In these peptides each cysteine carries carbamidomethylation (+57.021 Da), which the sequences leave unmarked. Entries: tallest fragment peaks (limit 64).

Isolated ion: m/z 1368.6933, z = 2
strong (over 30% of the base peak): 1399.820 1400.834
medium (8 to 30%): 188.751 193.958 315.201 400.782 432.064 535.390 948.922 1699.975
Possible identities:
* ENIDCIEYSNVPEIYITLALAPAK - 0.60
* another sequence or form - 0.40
Precursor neutral mass: 2735.372 Da
Fragment matches: 315.20 = y3, 1399.82 = y13, 1400.83 = y13 iso1, 1699.98 = y16

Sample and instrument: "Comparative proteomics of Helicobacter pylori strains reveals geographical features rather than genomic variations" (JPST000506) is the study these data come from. Sample conditions: organism: Helicobacter pylori. The digest was prepared with trypsin.